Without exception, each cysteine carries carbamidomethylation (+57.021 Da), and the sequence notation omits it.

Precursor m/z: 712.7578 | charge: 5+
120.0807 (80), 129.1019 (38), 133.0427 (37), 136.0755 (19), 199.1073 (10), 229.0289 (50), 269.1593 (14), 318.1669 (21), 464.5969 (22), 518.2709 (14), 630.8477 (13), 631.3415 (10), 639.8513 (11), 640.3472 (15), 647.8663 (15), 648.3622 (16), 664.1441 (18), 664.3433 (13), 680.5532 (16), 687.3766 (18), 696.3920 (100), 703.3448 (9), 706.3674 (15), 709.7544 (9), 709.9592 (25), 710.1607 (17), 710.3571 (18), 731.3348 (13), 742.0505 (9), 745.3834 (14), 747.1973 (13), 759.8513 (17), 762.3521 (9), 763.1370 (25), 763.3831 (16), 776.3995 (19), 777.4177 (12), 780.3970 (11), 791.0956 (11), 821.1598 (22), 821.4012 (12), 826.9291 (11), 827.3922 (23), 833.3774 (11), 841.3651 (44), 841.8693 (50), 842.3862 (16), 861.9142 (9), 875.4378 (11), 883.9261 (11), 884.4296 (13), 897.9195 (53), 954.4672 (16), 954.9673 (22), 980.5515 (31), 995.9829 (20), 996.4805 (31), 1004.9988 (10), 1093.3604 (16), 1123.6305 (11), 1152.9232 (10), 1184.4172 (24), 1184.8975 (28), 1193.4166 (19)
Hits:
1) KDYEFMWNPHLGYILTCPSNLGTGLRAGVHI: 90%
Calculated monoisotopic mass: 3558.7541 Da
Precursor error: -0.4 ppm
Intensity explained: 49%
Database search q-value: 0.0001
Organism: Homo sapiens
Annotated peaks:
120.0807 80 F immonium
129.1019 38 ?
133.0427 37 C(cam) immonium
136.0755 19 Y immonium
199.1073 10 ?
229.0289 50 ?
269.1593 14 y2
318.1669 21 ?
464.5969 22 y14(3+)
518.2709 14 ?
630.8477 13 ?
631.3415 10 ?
639.8513 11 ?
640.3472 15 ?
647.8663 15 y13(2+)
648.3622 16 y13(2+) iso1
664.1441 18 ?
664.3433 13 ?
680.5532 16 ?
687.3766 18 y14-H2O(2+)
696.3920 100 y14(2+)
703.3448 9 ?
706.3674 15 ?
709.7544 9 ?
709.9592 25 ?
710.1607 17 ?
710.3571 18 ?
731.3348 13 b11(2+)
742.0505 9 ?
745.3834 14 ?
747.1973 13 ?
759.8513 17 b12(2+)
762.3521 9 ?
763.1370 25 ?
763.3831 16 ?
776.3995 19 y15(2+)
777.4177 12 ?
780.3970 11 ?
791.0956 11 ?
821.1598 22 ?
821.4012 12 ?
826.9291 11 y16(2+)
827.3922 23 ?
833.3774 11 ?
841.3651 44 b13(2+)
841.8693 50 b13(2+) iso1
842.3862 16 ?
861.9142 9 ?
875.4378 11 ?
883.9261 11 ?
884.4296 13 ?
897.9195 53 b14(2+)
954.4672 16 b15(2+)
954.9673 22 b15(2+) iso1
980.5515 31 y10
995.9829 20 b16-H2O(2+)
996.4805 31 b16-NH3(2+)
1004.9988 10 b16(2+)
1093.3604 16 ?
1123.6305 11 ?
1152.9232 10 ?
1184.4172 24 ?
1184.8975 28 ?
1193.4166 19 ?

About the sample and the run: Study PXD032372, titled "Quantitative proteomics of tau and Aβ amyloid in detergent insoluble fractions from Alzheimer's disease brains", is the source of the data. The sample was obtained from Homo sapiens. Experimental condition: material: frontal cortex; clinical group: Alzheimer's disease. Digestion: Lys-N. MS instrument: Orbitrap Eclipse | fragmentation: HCD.